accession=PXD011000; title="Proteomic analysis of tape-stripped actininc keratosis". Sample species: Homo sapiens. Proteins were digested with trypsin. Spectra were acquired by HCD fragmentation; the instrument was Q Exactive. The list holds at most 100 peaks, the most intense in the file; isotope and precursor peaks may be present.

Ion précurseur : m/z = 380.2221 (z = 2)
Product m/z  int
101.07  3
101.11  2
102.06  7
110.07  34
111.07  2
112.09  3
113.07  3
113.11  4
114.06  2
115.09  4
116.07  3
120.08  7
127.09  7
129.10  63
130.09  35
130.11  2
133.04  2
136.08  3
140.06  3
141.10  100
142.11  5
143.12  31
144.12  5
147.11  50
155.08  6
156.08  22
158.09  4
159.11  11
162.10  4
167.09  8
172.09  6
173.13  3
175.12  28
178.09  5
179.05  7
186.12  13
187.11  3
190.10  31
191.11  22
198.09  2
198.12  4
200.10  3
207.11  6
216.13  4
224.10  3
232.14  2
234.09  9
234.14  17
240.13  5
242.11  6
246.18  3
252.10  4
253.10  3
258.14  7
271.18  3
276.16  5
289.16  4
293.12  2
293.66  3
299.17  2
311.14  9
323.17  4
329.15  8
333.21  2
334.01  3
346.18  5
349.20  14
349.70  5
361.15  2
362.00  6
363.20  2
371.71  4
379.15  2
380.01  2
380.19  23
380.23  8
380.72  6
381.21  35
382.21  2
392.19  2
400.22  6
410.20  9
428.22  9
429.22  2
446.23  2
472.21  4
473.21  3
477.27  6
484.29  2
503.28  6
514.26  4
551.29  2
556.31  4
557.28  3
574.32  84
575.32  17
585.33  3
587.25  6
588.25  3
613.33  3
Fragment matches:
147.11 y1
246.18 y2
333.21 y3
477.27 y5
574.32 y6
186.12 b1
514.26 b5
613.33 b6
129.10 y1-H2O
130.09 y1-NH3
556.31 y6-H2O
323.17 b3-NH3
410.20 b4-NH3
585.33 a6
371.71 precursor-NH3^2
224.10 int(PGS-H2O)
242.11 int(PGS)
329.15 int(PGSS)
428.22 int(PGSSV)
101.11 Imm-K
130.11 y1-H2O iso1
429.22 int(PGSSV) iso1
575.32 y6 iso1
What it could be:
* [Carbamidomethyl]-KPGSSVK, 0.90
PTMs: carbamidomethylation on the N-terminus
Molecular formula: C32H58N10O11
Monoisotopic mass: 758.4287 Da
Precursor error: +1.3 ppm
Matched intensity: 35%
Backbone bonds with an ion: 5 of 6
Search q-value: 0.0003
Precursor neutral mass: 758.430 Da
Residues whose order the peaks leave open: G3-S4